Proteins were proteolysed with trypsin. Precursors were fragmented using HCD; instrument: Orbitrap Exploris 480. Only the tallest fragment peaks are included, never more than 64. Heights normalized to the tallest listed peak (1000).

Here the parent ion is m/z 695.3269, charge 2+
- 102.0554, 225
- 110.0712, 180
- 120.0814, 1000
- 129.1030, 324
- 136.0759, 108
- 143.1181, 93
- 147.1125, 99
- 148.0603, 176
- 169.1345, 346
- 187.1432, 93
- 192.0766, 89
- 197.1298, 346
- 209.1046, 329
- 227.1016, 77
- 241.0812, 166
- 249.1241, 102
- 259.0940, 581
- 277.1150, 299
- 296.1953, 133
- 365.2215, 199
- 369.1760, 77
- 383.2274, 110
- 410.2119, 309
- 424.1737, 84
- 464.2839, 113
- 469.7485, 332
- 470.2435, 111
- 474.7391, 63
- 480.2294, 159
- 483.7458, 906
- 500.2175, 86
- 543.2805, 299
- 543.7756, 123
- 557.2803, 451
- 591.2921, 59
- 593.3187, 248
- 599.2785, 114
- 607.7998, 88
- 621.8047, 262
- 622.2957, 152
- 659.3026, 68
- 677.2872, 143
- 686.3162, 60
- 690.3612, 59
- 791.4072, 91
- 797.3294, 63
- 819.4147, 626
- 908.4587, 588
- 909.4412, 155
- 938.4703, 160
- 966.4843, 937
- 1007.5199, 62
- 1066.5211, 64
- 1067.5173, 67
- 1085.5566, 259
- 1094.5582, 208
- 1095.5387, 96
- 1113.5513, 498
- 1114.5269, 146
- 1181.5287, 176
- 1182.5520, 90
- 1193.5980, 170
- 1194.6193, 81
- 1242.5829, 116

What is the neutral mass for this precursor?
It comes to 1388.639 Da, via (m/z − 1.00728) × 2.

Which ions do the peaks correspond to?
y1 148.0603
y3 424.1737
y6 797.3294
y8 1066.5211
b2 209.1046
b4 480.2294
b5 593.3187
b7 819.4147
b7 2+ 410.2119
b8 966.4843
b8 2+ 483.7458
b9 1113.5513
b9 2+ 557.2803
b10 1242.5829
b10 2+ 621.8047
y2-H2O 259.0940
b8-H2O 2+ 474.7391
b9-H2O 1095.5387
a9 1085.5566
precursor-H2O 2+ 686.3162
internal-PE 227.1016
imm. E 102.0554
imm. H 110.0712
imm. F 120.0814
y8 M+1 1067.5173

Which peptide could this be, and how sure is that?
1) AHDRLPEFFEE [high]

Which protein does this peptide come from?
Aldehyde ferredoxin oxidoreductase (C3Y92_00790, A0A4V0YQC8, Solidesulfovibrio carbinolicus), residues 543 to 553.